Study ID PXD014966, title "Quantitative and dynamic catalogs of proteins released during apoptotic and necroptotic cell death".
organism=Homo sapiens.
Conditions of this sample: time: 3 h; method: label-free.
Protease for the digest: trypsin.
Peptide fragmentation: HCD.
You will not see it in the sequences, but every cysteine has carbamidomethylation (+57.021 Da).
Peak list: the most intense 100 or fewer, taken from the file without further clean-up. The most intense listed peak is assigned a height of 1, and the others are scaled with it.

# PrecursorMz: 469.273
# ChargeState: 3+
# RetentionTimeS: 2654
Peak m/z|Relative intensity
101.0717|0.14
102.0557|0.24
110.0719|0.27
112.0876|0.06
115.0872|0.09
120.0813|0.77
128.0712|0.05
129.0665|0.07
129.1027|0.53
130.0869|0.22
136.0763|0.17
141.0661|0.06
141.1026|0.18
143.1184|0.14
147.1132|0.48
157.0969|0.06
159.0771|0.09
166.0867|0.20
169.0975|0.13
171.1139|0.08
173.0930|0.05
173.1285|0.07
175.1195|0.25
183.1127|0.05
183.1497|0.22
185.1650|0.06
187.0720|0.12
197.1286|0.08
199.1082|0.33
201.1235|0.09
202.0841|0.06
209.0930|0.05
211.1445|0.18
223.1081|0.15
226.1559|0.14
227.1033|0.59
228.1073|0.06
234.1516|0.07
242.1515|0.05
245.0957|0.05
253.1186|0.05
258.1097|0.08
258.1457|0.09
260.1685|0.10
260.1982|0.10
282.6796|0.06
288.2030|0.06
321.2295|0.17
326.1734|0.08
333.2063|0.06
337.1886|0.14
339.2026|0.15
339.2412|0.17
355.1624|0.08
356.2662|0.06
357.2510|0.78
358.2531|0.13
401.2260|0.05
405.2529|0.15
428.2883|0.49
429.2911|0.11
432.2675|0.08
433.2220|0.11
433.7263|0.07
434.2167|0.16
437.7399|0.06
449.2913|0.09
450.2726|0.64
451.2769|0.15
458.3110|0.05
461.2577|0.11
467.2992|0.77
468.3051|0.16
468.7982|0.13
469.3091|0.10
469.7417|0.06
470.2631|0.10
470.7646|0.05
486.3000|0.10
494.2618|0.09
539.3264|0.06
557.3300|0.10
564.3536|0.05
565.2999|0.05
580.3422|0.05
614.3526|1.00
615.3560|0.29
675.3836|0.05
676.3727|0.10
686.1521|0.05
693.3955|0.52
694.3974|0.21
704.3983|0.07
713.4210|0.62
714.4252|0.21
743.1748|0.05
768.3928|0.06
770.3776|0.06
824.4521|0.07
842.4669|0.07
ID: KPLQPEVGEAPLK, probability 0.99
Modifications: none; Molecular formula: C64H108N16O19; Matched intensity: 70%; Backbone bonds with an ion: 11 of 12; From protein: PML-RARA-regulated adapter molecule 1 (PRAM1, Q96QH2); Protein positions: 142-154; Protein's organism: Homo sapiens; Neutral mass: 1404.797 Da; Order taken from the database: K1-P2
Fragment annotation:
* 101.0717 = imm. Q
* 102.0557 = imm. E
* 129.1027 = y1-H2O
* 130.0869 = y1-NH3
* 141.1026 = internal AP-CO
* 147.1132 = y1
* 157.0969 = internal VG
* 159.0771 = internal GE-CO
* 169.0975 = internal AP
* 183.1497 = internal PL-CO
* 187.0720 = internal GE
* 199.1082 = internal PE-CO
* 209.0930 = internal PE-H2O
* 211.1445 = internal PL
* 226.1559 = b2
* 227.1033 = internal PE
* 228.1073 = internal PE+i
* 234.1516 = b4²⁺
* 242.1515 = internal LQ
* 258.1097 = internal GEA
* 260.1982 = y2
* 282.6796 = b5²⁺
* 321.2295 = b3-H2O
* 326.1734 = internal PEV
* 339.2026 = internal PLQ
* 339.2412 = b3
* 355.1624 = internal QPE
* 357.2510 = y3
* 358.2531 = y3+i
* 428.2883 = y4
* 429.2911 = y4+i
* 449.2913 = b4-H2O
* 450.2726 = b4-NH3
* 451.2769 = b4-NH3+i
* 461.2577 = y9-H2O²⁺
* 467.2992 = b4
* 468.3051 = b4+i
* 469.3091 = b4+2i
* 539.3264 = y5-H2O
* 557.3300 = y5
* 564.3536 = b5
* 565.2999 = b11-NH3²⁺
* 614.3526 = y6
* 615.3560 = y6+i
* 675.3836 = b6-H2O
* 676.3727 = b6-NH3
* 693.3955 = b6
* 694.3974 = b6+i
* 713.4210 = y7
* 714.4252 = y7+i
* 824.4521 = y8-H2O
* 842.4669 = y8